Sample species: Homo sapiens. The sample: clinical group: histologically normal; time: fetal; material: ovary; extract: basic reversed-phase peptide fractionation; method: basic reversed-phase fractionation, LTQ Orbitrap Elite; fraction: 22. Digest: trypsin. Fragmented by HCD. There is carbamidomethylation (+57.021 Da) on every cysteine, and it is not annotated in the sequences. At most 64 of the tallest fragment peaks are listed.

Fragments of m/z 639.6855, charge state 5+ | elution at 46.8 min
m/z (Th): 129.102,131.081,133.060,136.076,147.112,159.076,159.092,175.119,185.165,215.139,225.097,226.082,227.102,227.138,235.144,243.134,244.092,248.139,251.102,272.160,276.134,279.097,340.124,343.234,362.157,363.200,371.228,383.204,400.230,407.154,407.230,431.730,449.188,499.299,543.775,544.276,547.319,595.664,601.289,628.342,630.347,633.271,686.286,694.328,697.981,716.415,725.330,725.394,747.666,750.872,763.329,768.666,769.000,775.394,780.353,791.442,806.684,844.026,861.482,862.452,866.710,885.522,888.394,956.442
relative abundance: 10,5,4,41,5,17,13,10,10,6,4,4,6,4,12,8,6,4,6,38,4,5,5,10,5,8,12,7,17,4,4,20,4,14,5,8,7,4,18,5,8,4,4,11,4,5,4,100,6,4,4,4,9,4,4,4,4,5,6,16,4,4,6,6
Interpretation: TGLVYDQNM(+15.99)MNHCNLWDSHHPEVPQR
Conf.: tentative, 50%
Alternative assignments: TGLVYDQNMM(+15.99)NHCNLWDSHHPEVPQR, tentative, 45%
Localization is not certain.
Protein: Protein deacetylase HDAC6 (HDAC6, Q9UBN7)
Fragment annotation (first sequence):
175.119: y1
400.230: y3
499.299: y4
628.342: y5
725.394: y6
363.200: y6²⁺
862.452: y7
431.730: y7²⁺
543.775: y9²⁺
601.289: y10²⁺
694.328: y11²⁺
750.872: y12²⁺
956.442: y15²⁺
768.666: y18³⁺
806.684: y19³⁺
159.076: b2
272.160: b3
371.228: b4
383.204: y3-NH3
131.081: a2
343.234: a4
225.097: internal-SH
227.102: internal-PE
244.092: internal-DQ
251.102: internal-YD-CO
279.097: internal-YD
340.124: internal-DSH
362.157: internal-SHH
407.154: internal-YDQ
136.076: immonium Y
159.092: immonium W
769.000: y18³⁺+i